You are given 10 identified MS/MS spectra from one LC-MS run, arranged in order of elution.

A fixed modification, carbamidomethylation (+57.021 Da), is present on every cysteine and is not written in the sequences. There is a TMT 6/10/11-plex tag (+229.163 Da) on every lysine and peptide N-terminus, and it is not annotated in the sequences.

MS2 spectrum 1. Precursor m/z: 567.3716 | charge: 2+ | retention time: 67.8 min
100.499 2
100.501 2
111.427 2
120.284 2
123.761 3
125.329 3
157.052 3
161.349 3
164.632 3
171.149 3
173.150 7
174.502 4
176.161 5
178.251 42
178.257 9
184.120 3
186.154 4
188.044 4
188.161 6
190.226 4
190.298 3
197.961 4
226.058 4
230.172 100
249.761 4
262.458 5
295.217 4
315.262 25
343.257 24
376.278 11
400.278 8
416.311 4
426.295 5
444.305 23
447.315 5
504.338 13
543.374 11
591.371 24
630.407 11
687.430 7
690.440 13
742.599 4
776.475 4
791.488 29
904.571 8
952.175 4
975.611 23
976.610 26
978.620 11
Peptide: ITVSGAK 0.99
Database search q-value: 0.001
Fragment annotation:
100.499 2 unknown
100.501 2 unknown
111.427 2 unknown
120.284 2 unknown
123.761 3 unknown
125.329 3 unknown
157.052 3 unknown
161.349 3 unknown
164.632 3 unknown
171.149 3 unknown
173.150 7 unknown
174.502 4 unknown
176.161 5 unknown
178.251 42 unknown
178.257 9 unknown
184.120 3 unknown
186.154 4 unknown
188.044 4 unknown
188.161 6 unknown
190.226 4 unknown
190.298 3 unknown
197.961 4 unknown
226.058 4 unknown
230.172 100 cleaved tag
249.761 4 unknown
262.458 5 unknown
295.217 4 unknown
315.262 25 a1
343.257 24 b1
376.278 11 y1
400.278 8 unknown
416.311 4 a2
426.295 5 b2-H2O
444.305 23 b2
447.315 5 y2
504.338 13 y3
543.374 11 b3
591.371 24 y4
630.407 11 b4
687.430 7 b5
690.440 13 y5
742.599 4 unknown
776.475 4 unknown
791.488 29 y6
904.571 8 unknown
952.175 4 unknown
975.611 23 unknown
976.610 26 unknown
978.620 11 unknown

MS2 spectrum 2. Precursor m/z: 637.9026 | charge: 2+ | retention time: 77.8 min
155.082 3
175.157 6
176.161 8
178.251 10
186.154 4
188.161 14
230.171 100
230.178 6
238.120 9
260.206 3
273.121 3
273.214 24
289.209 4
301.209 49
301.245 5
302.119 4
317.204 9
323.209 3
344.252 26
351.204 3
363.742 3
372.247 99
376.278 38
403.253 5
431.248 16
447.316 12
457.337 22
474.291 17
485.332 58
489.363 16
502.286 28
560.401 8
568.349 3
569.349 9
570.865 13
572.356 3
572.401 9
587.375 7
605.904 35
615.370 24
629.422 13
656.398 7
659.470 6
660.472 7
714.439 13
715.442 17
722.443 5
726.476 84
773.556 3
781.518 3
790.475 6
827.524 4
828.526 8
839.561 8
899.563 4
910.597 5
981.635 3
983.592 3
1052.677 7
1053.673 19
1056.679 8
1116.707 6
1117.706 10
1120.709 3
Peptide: AALPGM(+15.99)LK 0.98
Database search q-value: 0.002
Fragment annotation:
155.082 3 unknown
175.157 6 unknown
176.161 8 unknown
178.251 10 unknown
186.154 4 unknown
188.161 14 unknown
230.171 100 cleaved tag
230.178 6 unknown
238.120 9 unknown
260.206 3 unknown
273.121 3 unknown
273.214 24 a1
289.209 4 unknown
301.209 49 b1
301.245 5 unknown
302.119 4 internal PGM(+15.99)
317.204 9 unknown
323.209 3 unknown
344.252 26 a2
351.204 3 unknown
363.742 3 unknown
372.247 99 b2
376.278 38 y1
403.253 5 unknown
431.248 16 unknown
447.316 12 unknown
457.337 22 a3
474.291 17 unknown
485.332 58 b3
489.363 16 y2
502.286 28 unknown
560.401 8 unknown
568.349 3 unknown
569.349 9 unknown
570.865 13 unknown
572.356 3 unknown
572.401 9 y3-CH4SO
587.375 7 unknown
605.904 35 precursor-CH4SO 2+
615.370 24 unknown
629.422 13 y4-CH4SO
656.398 7 unknown
659.470 6 unknown
660.472 7 unknown
714.439 13 unknown
715.442 17 unknown
722.443 5 b6-CH4SO
726.476 84 y5-CH4SO
773.556 3 unknown
781.518 3 unknown
790.475 6 y5
827.524 4 unknown
828.526 8 unknown
839.561 8 y6-CH4SO
899.563 4 unknown
910.597 5 y7-CH4SO
981.635 3 unknown
983.592 3 unknown
1052.677 7 unknown
1053.673 19 unknown
1056.679 8 unknown
1116.707 6 unknown
1117.706 10 unknown
1120.709 3 unknown

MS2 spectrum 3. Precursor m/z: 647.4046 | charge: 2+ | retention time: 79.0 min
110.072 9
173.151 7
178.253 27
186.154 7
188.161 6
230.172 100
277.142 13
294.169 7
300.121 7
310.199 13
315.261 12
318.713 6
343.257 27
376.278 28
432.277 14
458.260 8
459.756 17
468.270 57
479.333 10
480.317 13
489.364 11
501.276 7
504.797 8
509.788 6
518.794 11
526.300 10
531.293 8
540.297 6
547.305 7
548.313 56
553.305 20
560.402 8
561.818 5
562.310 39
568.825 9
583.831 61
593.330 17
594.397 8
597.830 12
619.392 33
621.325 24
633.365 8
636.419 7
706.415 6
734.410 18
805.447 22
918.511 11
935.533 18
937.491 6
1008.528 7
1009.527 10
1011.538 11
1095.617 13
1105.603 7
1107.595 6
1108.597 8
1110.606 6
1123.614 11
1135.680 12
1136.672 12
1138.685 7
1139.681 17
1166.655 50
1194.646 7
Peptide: GGGGYLAIK 0.90
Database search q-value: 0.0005
Fragment annotation:
110.072 9 unknown
173.151 7 unknown
178.253 27 unknown
186.154 7 unknown
188.161 6 unknown
230.172 100 cleaved tag
277.142 13 unknown
294.169 7 unknown
300.121 7 unknown
310.199 13 unknown
315.261 12 unknown
318.713 6 unknown
343.257 27 unknown
376.278 28 y1
432.277 14 unknown
458.260 8 b4
459.756 17 unknown
468.270 57 unknown
479.333 10 unknown
480.317 13 unknown
489.364 11 y2
501.276 7 unknown
504.797 8 unknown
509.788 6 unknown
518.794 11 unknown
526.300 10 unknown
531.293 8 unknown
540.297 6 unknown
547.305 7 unknown
548.313 56 unknown
553.305 20 unknown
560.402 8 y3
561.818 5 unknown
562.310 39 unknown
568.825 9 unknown
583.831 61 unknown
593.330 17 a5
594.397 8 unknown
597.830 12 unknown
619.392 33 unknown
621.325 24 b5
633.365 8 unknown
636.419 7 unknown
706.415 6 a6
734.410 18 b6
805.447 22 b7
918.511 11 unknown
935.533 18 unknown
937.491 6 unknown
1008.528 7 unknown
1009.527 10 unknown
1011.538 11 unknown
1095.617 13 unknown
1105.603 7 unknown
1107.595 6 unknown
1108.597 8 unknown
1110.606 6 unknown
1123.614 11 unknown
1135.680 12 unknown
1136.672 12 unknown
1138.685 7 unknown
1139.681 17 unknown
1166.655 50 unknown
1194.646 7 unknown

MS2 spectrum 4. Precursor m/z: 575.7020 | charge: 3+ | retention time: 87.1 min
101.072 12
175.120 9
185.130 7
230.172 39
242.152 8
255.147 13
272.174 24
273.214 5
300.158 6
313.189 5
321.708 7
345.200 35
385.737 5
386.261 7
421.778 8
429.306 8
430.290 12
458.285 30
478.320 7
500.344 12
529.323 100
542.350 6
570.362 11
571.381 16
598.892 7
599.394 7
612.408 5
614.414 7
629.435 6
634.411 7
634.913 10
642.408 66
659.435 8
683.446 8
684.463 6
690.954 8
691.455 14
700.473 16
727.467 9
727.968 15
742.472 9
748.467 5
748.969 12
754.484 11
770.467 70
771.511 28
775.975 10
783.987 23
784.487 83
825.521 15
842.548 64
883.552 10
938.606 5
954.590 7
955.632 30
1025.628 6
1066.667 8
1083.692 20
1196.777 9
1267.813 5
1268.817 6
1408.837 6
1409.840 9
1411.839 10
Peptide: DIALQIAAAKPR 0.99
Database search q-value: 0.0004
Fragment annotation:
101.072 12 immonium Q
175.120 9 y1
185.130 7 internal IA
230.172 39 cleaved tag
242.152 8 internal LQ
255.147 13 y2-NH3
272.174 24 y2
273.214 5 unknown
300.158 6 unknown
313.189 5 internal ALQ
321.708 7 unknown
345.200 35 b1
385.737 5 unknown
386.261 7 y5 2+
421.778 8 y6 2+
429.306 8 internal AK
430.290 12 a2
458.285 30 b2
478.320 7 y7 2+
500.344 12 internal AAK
529.323 100 b3
542.350 6 y8 2+
570.362 11 unknown
571.381 16 internal AAAK
598.892 7 y9 2+
599.394 7 y9 2+ iso1
612.408 5 y3-NH3
614.414 7 a4
629.435 6 y3
634.411 7 y10 2+
634.913 10 y10 2+ iso1
642.408 66 b4
659.435 8 unknown
683.446 8 y4-NH3
684.463 6 unknown
690.954 8 y11 2+
691.455 14 y11 2+ iso1
700.473 16 y4
727.467 9 b10 2+
727.968 15 b10 2+ iso1
742.472 9 a5
748.467 5 unknown
748.969 12 unknown
754.484 11 y5-NH3
770.467 70 b5
771.511 28 y5
775.975 10 unknown
783.987 23 unknown
784.487 83 unknown
825.521 15 y6-NH3
842.548 64 y6
883.552 10 b6
938.606 5 y7-NH3
954.590 7 b7
955.632 30 y7
1025.628 6 b8
1066.667 8 y8-NH3
1083.692 20 y8
1196.777 9 y9
1267.813 5 y10
1268.817 6 y10 iso1
1408.837 6 unknown
1409.840 9 unknown
1411.839 10 unknown

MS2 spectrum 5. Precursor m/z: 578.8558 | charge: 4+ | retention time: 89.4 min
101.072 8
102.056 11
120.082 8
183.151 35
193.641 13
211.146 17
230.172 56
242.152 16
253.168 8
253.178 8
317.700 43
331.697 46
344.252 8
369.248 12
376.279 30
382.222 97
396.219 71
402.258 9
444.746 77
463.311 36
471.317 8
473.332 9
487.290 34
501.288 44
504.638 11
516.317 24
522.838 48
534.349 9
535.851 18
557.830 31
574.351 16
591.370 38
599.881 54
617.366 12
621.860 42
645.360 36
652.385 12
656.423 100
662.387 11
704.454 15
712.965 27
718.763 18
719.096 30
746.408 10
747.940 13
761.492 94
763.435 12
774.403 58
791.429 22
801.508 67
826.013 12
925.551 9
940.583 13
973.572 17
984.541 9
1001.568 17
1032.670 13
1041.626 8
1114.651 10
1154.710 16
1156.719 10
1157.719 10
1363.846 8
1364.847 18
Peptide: RFEEPILQIRPLQSK 0.99
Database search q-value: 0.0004
Fragment annotation:
101.072 8 immonium Q
102.056 11 immonium E
120.082 8 immonium F
183.151 35 internal PI-CO
193.641 13 b1 2+
211.146 17 internal PI
230.172 56 cleaved tag
242.152 16 internal LQ
253.168 8 unknown
253.178 8 unknown
317.700 43 unknown
331.697 46 b3 2+
344.252 8 unknown
369.248 12 unknown
376.279 30 y1
382.222 97 unknown
396.219 71 b4 2+
402.258 9 unknown
444.746 77 b5 2+
463.311 36 y2
471.317 8 unknown
473.332 9 unknown
487.290 34 unknown
501.288 44 b6 2+
504.638 11 b10 3+
516.317 24 b2-NH3
522.838 48 unknown
534.349 9 unknown
535.851 18 y7 2+
557.830 31 b7 2+
574.351 16 precursor-H2O 4+
591.370 38 y3
599.881 54 y8 2+
617.366 12 b13 3+
621.860 42 b8 2+
645.360 36 b3-NH3
652.385 12 unknown
656.423 100 y9 2+
662.387 11 b3
704.454 15 y4
712.965 27 y10 2+
718.763 18 unknown
719.096 30 unknown
746.408 10 unknown
747.940 13 b10-NH3 2+
761.492 94 y11 2+
763.435 12 a4
774.403 58 b4-NH3
791.429 22 b4
801.508 67 y5
826.013 12 y12 2+
925.551 9 b13 2+
940.583 13 y6-NH3
973.572 17 a6
984.541 9 b6-NH3
1001.568 17 b6
1032.670 13 unknown
1041.626 8 unknown
1114.651 10 b7
1154.710 16 unknown
1156.719 10 unknown
1157.719 10 unknown
1363.846 8 unknown
1364.847 18 unknown

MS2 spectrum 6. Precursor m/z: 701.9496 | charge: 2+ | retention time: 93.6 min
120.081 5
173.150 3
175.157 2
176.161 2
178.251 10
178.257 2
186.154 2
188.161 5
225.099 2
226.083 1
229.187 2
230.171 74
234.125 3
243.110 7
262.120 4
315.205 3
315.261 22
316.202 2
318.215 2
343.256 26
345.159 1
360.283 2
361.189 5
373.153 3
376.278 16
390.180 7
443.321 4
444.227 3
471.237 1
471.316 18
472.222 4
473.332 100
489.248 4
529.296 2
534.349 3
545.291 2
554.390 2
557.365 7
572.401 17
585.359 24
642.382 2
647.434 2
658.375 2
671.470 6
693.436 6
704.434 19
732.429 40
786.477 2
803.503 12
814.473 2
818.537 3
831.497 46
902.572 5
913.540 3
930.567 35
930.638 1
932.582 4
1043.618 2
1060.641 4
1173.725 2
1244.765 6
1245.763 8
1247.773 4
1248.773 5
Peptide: IQNFVVPK 0.99
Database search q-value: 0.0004
Fragment annotation:
120.081 5 immonium F
173.150 3 unknown
175.157 2 unknown
176.161 2 unknown
178.251 10 unknown
178.257 2 unknown
186.154 2 unknown
188.161 5 unknown
225.099 2 unknown
226.083 1 unknown
229.187 2 unknown
230.171 74 cleaved tag
234.125 3 internal NF-CO
243.110 7 internal QN
262.120 4 internal NF
315.205 3 unknown
315.261 22 a1
316.202 2 unknown
318.215 2 unknown
343.256 26 b1
345.159 1 unknown
360.283 2 unknown
361.189 5 internal NFV
373.153 3 unknown
376.278 16 y1
390.180 7 internal QNF
443.321 4 a2
444.227 3 unknown
471.237 1 unknown
471.316 18 b2
472.222 4 unknown
473.332 100 y2
489.248 4 internal QNFV
529.296 2 unknown
534.349 3 unknown
545.291 2 unknown
554.390 2 y3-H2O
557.365 7 a3
572.401 17 y3
585.359 24 b3
642.382 2 unknown
647.434 2 unknown
658.375 2 unknown
671.470 6 y4
693.436 6 precursor-NH3 2+
704.434 19 a4
732.429 40 b4
786.477 2 unknown
803.503 12 a5
814.473 2 b5-NH3
818.537 3 y5
831.497 46 b5
902.572 5 a6
913.540 3 b6-NH3
930.567 35 b6
930.638 1 unknown
932.582 4 y6
1043.618 2 y7-NH3
1060.641 4 y7
1173.725 2 unknown
1244.765 6 unknown
1245.763 8 unknown
1247.773 4 unknown
1248.773 5 unknown

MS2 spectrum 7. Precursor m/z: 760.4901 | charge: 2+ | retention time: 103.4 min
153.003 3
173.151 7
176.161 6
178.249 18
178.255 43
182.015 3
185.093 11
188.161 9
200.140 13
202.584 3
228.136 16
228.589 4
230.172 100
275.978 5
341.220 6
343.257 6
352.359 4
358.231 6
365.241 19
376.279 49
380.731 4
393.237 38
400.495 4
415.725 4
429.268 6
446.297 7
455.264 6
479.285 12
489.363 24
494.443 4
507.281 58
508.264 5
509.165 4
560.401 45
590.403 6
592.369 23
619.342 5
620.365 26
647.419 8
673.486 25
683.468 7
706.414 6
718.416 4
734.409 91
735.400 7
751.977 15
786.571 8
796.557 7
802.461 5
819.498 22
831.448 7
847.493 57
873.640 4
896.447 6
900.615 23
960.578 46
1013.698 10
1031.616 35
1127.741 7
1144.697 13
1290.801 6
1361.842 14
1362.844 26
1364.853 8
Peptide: YNINIIAIK 0.99
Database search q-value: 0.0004
Fragment annotation:
153.003 3 unknown
173.151 7 unknown
176.161 6 unknown
178.249 18 unknown
178.255 43 unknown
182.015 3 unknown
185.093 11 unknown
188.161 9 unknown
200.140 13 internal NI-CO
202.584 3 unknown
228.136 16 internal NI
228.589 4 unknown
230.172 100 cleaved tag
275.978 5 unknown
341.220 6 internal INI
343.257 6 unknown
352.359 4 unknown
358.231 6 unknown
365.241 19 a1
376.279 49 y1
380.731 4 unknown
393.237 38 b1
400.495 4 unknown
415.725 4 unknown
429.268 6 unknown
446.297 7 unknown
455.264 6 internal NINI
479.285 12 a2
489.363 24 y2
494.443 4 unknown
507.281 58 b2
508.264 5 unknown
509.165 4 unknown
560.401 45 y3
590.403 6 unknown
592.369 23 a3
619.342 5 unknown
620.365 26 b3
647.419 8 unknown
673.486 25 y4
683.468 7 unknown
706.414 6 a4
718.416 4 unknown
734.409 91 b4
735.400 7 unknown
751.977 15 precursor-NH3 2+
786.571 8 y5
796.557 7 unknown
802.461 5 unknown
819.498 22 a5
831.448 7 unknown
847.493 57 b5
873.640 4 unknown
896.447 6 unknown
900.615 23 y6
960.578 46 b6
1013.698 10 y7
1031.616 35 b7
1127.741 7 y8
1144.697 13 b8
1290.801 6 unknown
1361.842 14 unknown
1362.844 26 unknown
1364.853 8 unknown

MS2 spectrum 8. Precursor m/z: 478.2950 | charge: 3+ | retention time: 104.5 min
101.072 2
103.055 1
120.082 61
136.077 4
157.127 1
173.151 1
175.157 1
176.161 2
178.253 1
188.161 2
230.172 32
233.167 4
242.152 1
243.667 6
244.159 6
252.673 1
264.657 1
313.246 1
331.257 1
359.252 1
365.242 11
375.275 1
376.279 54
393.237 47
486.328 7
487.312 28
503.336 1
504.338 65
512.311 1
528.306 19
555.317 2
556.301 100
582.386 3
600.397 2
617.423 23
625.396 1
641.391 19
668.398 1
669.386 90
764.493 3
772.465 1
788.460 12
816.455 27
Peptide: YYLFLQK 0.99
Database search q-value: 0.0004
Fragment annotation:
101.072 2 immonium Q
103.055 1 unknown
120.082 61 immonium F
136.077 4 immonium Y
157.127 1 unknown
173.151 1 unknown
175.157 1 unknown
176.161 2 unknown
178.253 1 unknown
188.161 2 unknown
230.172 32 cleaved tag
233.167 4 unknown
242.152 1 internal LQ
243.667 6 unknown
244.159 6 y2-NH3 2+
252.673 1 y2 2+
264.657 1 unknown
313.246 1 unknown
331.257 1 unknown
359.252 1 y1-NH3
365.242 11 a1
375.275 1 unknown
376.279 54 y1
393.237 47 b1
486.328 7 y2-H2O
487.312 28 y2-NH3
503.336 1 unknown
504.338 65 y2
512.311 1 y6-NH3 2+
528.306 19 a2
555.317 2 unknown
556.301 100 b2
582.386 3 unknown
600.397 2 y3-NH3
617.423 23 y3
625.396 1 unknown
641.391 19 a3
668.398 1 unknown
669.386 90 b3
764.493 3 y4
772.465 1 unknown
788.460 12 a4
816.455 27 b4

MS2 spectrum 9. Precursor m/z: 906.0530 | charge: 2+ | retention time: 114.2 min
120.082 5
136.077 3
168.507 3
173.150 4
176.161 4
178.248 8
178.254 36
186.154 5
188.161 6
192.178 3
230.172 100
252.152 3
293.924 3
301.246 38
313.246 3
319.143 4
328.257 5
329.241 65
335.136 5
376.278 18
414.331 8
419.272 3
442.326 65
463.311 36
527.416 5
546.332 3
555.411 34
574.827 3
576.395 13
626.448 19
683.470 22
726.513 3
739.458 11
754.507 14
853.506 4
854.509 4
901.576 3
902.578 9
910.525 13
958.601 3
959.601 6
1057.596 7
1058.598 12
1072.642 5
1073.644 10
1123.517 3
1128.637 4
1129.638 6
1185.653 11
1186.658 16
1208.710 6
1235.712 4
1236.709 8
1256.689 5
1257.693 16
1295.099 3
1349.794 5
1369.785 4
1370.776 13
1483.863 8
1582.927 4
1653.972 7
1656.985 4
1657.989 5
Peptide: VLLAGAFGNYISK 0.99
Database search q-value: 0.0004
Fragment annotation:
120.082 5 immonium F
136.077 3 immonium Y
168.507 3 unknown
173.150 4 unknown
176.161 4 unknown
178.248 8 unknown
178.254 36 unknown
186.154 5 unknown
188.161 6 unknown
192.178 3 unknown
230.172 100 cleaved tag
252.152 3 unknown
293.924 3 unknown
301.246 38 a1
313.246 3 unknown
319.143 4 internal FGN
328.257 5 unknown
329.241 65 b1
335.136 5 internal GNY
376.278 18 y1
414.331 8 a2
419.272 3 unknown
442.326 65 b2
463.311 36 y2
527.416 5 a3
546.332 3 unknown
555.411 34 b3
574.827 3 unknown
576.395 13 y3
626.448 19 b4
683.470 22 b5
726.513 3 a6
739.458 11 y4
754.507 14 b6
853.506 4 y5
854.509 4 y5 iso1
901.576 3 b7
902.578 9 unknown
910.525 13 y6
958.601 3 b8
959.601 6 unknown
1057.596 7 y7
1058.598 12 unknown
1072.642 5 b9
1073.644 10 unknown
1123.517 3 unknown
1128.637 4 y8
1129.638 6 unknown
1185.653 11 y9
1186.658 16 y9 iso1
1208.710 6 unknown
1235.712 4 b10
1236.709 8 unknown
1256.689 5 y10
1257.693 16 unknown
1295.099 3 unknown
1349.794 5 unknown
1369.785 4 y11
1370.776 13 unknown
1483.863 8 unknown
1582.927 4 unknown
1653.972 7 unknown
1656.985 4 unknown
1657.989 5 unknown

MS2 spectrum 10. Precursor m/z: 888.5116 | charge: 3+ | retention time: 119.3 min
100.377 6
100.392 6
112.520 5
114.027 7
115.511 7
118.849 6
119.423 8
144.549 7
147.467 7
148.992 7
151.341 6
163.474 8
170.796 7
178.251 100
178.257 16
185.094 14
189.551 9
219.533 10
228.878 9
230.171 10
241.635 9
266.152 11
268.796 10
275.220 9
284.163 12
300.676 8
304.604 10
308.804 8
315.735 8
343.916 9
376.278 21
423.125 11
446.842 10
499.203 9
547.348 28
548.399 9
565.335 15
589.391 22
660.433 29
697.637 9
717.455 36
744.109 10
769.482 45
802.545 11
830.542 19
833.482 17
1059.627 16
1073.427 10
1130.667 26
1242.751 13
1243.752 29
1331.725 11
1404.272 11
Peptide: FGIIGLNNALPSVAYAPM(+15.99)GGVK 0.90
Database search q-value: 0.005
Fragment annotation:
100.377 6 unknown
100.392 6 unknown
112.520 5 unknown
114.027 7 unknown
115.511 7 unknown
118.849 6 unknown
119.423 8 unknown
144.549 7 unknown
147.467 7 unknown
148.992 7 unknown
151.341 6 unknown
163.474 8 unknown
170.796 7 unknown
178.251 100 unknown
178.257 16 unknown
185.094 14 unknown
189.551 9 unknown
219.533 10 unknown
228.878 9 unknown
230.171 10 cleaved tag
241.635 9 unknown
266.152 11 internal PSV-H2O
268.796 10 unknown
275.220 9 unknown
284.163 12 internal PSV
300.676 8 unknown
304.604 10 unknown
308.804 8 unknown
315.735 8 unknown
343.916 9 unknown
376.278 21 y1
423.125 11 unknown
446.842 10 unknown
499.203 9 unknown
547.348 28 b3
548.399 9 unknown
565.335 15 unknown
589.391 22 y4
660.433 29 b4
697.637 9 unknown
717.455 36 b5
744.109 10 unknown
769.482 45 y6-CH4SO
802.545 11 a6
830.542 19 b6
833.482 17 y6
1059.627 16 unknown
1073.427 10 unknown
1130.667 26 unknown
1242.751 13 b10
1243.752 29 unknown
1331.725 11 unknown
1404.272 11 unknown

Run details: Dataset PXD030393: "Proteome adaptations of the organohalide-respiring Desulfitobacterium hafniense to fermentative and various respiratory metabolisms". The sample was sourced from Desulfitobacterium hafniense DCB-2. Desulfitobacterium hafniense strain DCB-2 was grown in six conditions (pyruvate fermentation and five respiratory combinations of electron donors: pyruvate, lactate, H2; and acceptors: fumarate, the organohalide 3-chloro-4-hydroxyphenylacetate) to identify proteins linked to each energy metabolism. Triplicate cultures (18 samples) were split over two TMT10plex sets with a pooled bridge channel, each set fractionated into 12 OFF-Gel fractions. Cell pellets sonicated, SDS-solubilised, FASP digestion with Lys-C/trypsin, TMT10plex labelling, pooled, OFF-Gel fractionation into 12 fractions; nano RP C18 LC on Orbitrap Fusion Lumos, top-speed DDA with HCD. Sample details: strain: DCB-2; material: cells; extract: OFF-Gel peptide fraction; fraction: 12. Proteolytic enzyme: trypsin. Data were collected with HCD fragmentation on Orbitrap Fusion Lumos.